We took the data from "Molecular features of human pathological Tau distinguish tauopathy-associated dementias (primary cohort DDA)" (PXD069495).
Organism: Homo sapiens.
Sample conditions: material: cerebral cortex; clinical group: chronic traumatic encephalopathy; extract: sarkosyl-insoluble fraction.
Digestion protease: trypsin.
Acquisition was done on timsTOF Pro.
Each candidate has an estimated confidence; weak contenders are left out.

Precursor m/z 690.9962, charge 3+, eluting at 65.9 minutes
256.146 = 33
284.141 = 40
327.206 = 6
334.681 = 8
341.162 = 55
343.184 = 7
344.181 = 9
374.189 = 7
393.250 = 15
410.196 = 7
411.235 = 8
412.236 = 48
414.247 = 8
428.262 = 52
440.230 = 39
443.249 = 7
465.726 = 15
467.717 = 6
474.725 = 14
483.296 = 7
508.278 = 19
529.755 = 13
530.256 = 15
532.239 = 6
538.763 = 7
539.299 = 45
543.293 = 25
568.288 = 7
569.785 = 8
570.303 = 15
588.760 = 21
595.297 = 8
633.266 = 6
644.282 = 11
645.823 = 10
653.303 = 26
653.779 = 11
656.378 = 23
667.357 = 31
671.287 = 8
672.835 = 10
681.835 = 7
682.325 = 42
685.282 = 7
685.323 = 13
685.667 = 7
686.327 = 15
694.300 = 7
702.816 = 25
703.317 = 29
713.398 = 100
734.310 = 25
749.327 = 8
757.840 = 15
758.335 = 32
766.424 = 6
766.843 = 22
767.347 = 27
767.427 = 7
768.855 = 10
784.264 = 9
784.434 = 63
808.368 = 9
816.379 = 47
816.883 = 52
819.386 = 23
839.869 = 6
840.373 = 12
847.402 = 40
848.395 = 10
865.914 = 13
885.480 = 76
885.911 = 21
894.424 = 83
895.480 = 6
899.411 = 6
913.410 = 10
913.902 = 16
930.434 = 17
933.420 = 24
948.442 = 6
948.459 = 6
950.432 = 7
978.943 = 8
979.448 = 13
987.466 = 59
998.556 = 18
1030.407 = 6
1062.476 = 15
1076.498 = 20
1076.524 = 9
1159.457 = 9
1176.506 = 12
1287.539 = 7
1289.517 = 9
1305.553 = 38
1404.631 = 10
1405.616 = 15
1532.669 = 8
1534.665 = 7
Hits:
#1 PWGVVQVENENHC[Propionamide]DFVK (99%)
PTMs: propionamide on C13
Chemical formula: C92H135N25O28S
Calculated monoisotopic mass: 2069.9629 Da
Precursor error: +1.9 ppm
Bond coverage: 15 of 16
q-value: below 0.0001
Observed mass: 2069.967 Da
Order not shown by the fragments: V16-K17
Assignments:
ion	m/z
y3	393.250
y4	508.278
y5	682.325
y6	819.386
y6++	410.196
y7	933.420
y8	1062.476
y9	1176.506
y9++	588.760
y10	1305.553
y11	1404.631
y11++	702.816
y12	1532.669
y12++	766.843
y13++	816.379
y14++	865.914
y15++	894.424
y16++	987.466
b2	284.141
b3	341.162
b4	440.230
b5	539.299
b6	667.357
b7	766.424
b8	895.480
b14++	839.869
b15++	913.410
y10-H2O	1287.539
y10-H2O++	644.282
y11-NH3++	694.300
y12-H2O++	757.840
y12-NH3++	758.335
y15-NH3++	885.911
y16-NH3++	978.943
b12-H2O++	686.327
a2	256.146
a4	412.236
prec-NH3+++	685.323
int. VVQ	327.206
y11++ M+1	703.317
y12++ M+1	767.347
y13++ M+1	816.883
y16-NH3++ M+1	979.448